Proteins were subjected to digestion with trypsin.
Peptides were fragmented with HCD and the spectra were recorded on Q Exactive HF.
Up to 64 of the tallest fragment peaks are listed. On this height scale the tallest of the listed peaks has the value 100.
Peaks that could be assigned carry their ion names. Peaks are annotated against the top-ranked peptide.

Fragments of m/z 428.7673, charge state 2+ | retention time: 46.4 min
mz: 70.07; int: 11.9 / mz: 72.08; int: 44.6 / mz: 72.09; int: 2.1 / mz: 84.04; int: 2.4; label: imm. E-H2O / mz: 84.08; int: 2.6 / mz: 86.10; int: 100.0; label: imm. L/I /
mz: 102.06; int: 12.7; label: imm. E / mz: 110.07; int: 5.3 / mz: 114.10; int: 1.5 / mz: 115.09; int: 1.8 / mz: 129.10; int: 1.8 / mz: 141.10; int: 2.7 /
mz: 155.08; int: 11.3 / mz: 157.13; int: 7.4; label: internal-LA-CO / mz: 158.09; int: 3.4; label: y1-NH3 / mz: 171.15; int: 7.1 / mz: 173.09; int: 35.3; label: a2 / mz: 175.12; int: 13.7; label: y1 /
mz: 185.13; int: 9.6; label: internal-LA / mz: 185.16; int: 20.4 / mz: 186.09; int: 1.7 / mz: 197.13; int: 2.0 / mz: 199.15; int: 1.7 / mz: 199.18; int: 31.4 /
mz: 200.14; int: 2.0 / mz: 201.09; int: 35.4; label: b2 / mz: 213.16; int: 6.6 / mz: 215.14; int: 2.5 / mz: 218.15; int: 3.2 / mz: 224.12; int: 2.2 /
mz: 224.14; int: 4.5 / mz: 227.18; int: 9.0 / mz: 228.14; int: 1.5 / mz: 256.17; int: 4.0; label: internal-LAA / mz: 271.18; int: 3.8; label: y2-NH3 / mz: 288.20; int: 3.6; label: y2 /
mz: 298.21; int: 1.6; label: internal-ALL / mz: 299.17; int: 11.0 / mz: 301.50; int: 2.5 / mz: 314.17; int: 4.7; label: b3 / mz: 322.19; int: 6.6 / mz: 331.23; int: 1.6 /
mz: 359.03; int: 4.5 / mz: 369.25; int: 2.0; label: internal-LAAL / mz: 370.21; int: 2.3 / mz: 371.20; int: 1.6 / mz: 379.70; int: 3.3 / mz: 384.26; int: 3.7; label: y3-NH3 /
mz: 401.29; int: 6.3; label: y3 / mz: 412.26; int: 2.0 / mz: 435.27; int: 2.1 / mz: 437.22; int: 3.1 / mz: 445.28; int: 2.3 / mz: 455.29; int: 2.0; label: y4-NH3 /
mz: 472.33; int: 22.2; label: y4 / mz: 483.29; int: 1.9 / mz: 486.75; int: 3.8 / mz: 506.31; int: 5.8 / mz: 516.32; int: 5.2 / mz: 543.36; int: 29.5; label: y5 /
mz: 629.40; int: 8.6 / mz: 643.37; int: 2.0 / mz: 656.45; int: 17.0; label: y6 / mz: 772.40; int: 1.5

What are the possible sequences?
AELAALLR, fairly confident
Apparently also in the isolation window: LLLANLAK, 2+, precursor 428.29. Ions: y2 (218.15), b2 (227.18), y3 (331.23), y4 (445.28), y5 (516.32), y6 (629.40)